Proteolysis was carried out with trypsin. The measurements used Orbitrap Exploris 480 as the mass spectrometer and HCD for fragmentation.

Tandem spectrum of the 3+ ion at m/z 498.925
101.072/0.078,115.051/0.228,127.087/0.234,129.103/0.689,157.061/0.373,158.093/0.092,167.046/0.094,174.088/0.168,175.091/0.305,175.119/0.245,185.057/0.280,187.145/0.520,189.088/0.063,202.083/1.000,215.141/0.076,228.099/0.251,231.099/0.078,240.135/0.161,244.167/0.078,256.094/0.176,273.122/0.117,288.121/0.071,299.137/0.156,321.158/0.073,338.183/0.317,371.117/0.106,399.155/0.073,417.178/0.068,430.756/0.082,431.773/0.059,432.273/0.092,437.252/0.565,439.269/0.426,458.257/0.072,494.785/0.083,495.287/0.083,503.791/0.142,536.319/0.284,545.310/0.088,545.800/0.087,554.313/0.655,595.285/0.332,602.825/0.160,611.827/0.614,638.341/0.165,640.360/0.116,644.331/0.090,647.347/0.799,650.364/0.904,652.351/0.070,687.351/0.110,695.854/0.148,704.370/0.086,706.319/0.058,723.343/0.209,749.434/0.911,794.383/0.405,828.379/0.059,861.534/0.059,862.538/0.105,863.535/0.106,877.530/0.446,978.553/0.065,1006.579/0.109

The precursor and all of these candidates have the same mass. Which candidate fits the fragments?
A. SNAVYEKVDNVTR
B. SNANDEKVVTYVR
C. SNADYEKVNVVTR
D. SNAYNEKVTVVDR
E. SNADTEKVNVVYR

E. Matches (b and y ions) = 6 for A, 7 for B, 7 for C, 6 for D and 16 for E.

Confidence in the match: very high, 99%
Assignments: 158.09: y1-NH3; 174.09: a2; 175.12: y1; 185.06: b2-NH3; 202.08: b2; 231.10: int TE; 256.09: b3-NH3; 273.12: b3; 288.12: int ADT; 321.16: y2-NH3; 338.18: y2; 371.12: b4-NH3; 430.76: y7-NH3(2+); 437.25: y3; 439.27: y7(2+); 494.79: y8-H2O(2+); 495.29: y8-H2O(2+)+i; 503.79: y8(2+); 536.32: y4; 545.31: y9-H2O(2+); 545.80: y9-NH3(2+); 554.31: y9(2+); 602.83: y10-H2O(2+); 611.83: y10(2+); 638.34: y11-H2O(2+); 647.35: y11(2+); 650.36: y5; 695.85: y12-NH3(2+); 704.37: y12(2+); 749.43: y6; 828.38: b8-NH3; 877.53: y7; 1006.58: y8